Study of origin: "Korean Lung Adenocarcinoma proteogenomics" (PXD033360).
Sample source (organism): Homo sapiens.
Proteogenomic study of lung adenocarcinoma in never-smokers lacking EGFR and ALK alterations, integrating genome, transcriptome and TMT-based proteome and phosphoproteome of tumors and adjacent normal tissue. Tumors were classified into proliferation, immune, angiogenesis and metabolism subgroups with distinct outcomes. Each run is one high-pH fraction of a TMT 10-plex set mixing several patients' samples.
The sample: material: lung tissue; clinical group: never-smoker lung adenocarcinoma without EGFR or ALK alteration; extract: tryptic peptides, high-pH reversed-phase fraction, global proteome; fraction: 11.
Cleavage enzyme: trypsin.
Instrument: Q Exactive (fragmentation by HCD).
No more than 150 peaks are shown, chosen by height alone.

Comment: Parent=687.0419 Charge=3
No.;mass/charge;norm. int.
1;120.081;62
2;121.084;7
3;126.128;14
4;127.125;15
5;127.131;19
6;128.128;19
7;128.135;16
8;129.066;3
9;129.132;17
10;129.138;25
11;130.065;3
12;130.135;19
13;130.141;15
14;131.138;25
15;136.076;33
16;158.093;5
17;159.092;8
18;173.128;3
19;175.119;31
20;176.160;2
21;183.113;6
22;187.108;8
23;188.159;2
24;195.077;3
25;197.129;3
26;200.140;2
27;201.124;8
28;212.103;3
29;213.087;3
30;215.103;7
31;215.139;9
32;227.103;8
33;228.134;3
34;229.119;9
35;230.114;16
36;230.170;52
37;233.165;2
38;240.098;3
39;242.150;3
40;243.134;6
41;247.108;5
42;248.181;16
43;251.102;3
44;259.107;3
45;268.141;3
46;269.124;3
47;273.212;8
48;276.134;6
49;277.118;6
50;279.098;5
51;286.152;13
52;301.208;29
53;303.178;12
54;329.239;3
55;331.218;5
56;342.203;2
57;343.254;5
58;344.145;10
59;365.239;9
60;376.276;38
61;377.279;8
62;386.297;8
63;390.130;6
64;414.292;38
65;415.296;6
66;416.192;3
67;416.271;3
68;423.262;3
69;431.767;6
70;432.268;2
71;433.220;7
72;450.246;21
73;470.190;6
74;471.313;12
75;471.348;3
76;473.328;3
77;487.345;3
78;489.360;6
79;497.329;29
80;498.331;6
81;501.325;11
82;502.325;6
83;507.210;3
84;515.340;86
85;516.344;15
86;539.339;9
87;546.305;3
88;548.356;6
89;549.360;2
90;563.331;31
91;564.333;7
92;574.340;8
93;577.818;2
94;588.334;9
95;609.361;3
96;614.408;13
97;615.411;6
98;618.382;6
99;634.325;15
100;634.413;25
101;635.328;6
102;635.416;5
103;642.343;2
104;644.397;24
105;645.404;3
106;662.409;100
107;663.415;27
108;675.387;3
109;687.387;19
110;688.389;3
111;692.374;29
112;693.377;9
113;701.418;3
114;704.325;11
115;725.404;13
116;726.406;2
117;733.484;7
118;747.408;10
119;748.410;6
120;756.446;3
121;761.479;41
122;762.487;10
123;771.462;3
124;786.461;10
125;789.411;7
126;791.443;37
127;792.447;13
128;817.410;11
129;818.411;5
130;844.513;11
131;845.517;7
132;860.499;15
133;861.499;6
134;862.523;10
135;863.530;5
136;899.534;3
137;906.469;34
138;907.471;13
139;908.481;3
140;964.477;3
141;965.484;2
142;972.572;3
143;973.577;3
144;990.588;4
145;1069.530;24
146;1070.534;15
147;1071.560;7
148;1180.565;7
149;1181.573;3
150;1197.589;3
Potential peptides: {"[TMT6plex]-AITFVTQYDVELFQR": "99%"}
Mods: a TMT 6/10/11-plex tag on the N-terminus; Chemical formula: C93[13C]4H148N21[15N]O27; Monoisotopic mass: 2058.0989 Da; Precursor error: +2.4 ppm; Explained intensity: 74%; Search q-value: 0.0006; Protein: Probable ATP-dependent RNA helicase DDX47 (DDX47, Q9H0S4); Residues: 363-377; Organism: Homo sapiens; Order taken from the database: none
Marked peaks: 120.081 (immonium F), 121.084 (immonium F M+1), 126.128 (reporter), 127.125 (reporter), 127.131 (reporter), 128.128 (reporter), 128.135 (reporter), 129.132 (reporter), 129.138 (reporter), 130.135 (reporter), 130.141 (reporter), 131.138 (reporter), 136.076 (immonium Y), 158.093 (y1-NH3), 173.128 (int. VT-CO), 175.119 (y1), 183.113 (int. VT-H2O), 187.108 (int. DV-CO), 197.129 (int. IT-H2O), 201.124 (int. VT), 212.103 (int. TQ-H2O), 215.103 (int. DV), 215.139 (int. IT), 229.119 (int. VE), 230.114 (int. TQ), 230.170 (whole tag), 243.134 (int. EL), 251.102 (int. YD-CO), 273.212 (a1), 276.134 (int. FQ), 279.098 (int. YD), 286.152 (y2-NH3), 301.208 (b1), 303.178 (y2), 342.203 (int. VEL), 344.145 (int. DVE), 386.297 (a2), 414.292 (b2), 415.296 (b2 M+1), 433.220 (y3-NH3), 450.246 (y3), 487.345 (a3), 497.329 (b3-H2O), 498.331 (b3-H2O M+1), 507.210 (int. YDVE), 515.340 (b3), 516.344 (b3 M+1), 546.305 (y4-NH3), 563.331 (y4), 564.333 (y4 M+1), 634.413 (a4), 635.416 (a4 M+1), 644.397 (b4-H2O), 645.404 (b4-H2O M+1), 662.409 (b4), 663.415 (b4 M+1), 692.374 (y5), 693.377 (y5 M+1), 733.484 (a5), 761.479 (b5), 762.487 (b5 M+1), 791.443 (y6), 792.447 (y6 M+1), 844.513 (b6-H2O), 845.517 (b6-H2O M+1), 862.523 (b6), 863.530 (b6 M+1), 906.469 (y7), 907.471 (y7 M+1), 908.481 (y7 M+2), 972.572 (b7-H2O), 990.588 (b7), 1069.530 (y8), 1070.534 (y8 M+1), 1180.565 (y9-NH3), 1181.573 (y9-NH3 M+1), 1197.589 (y9)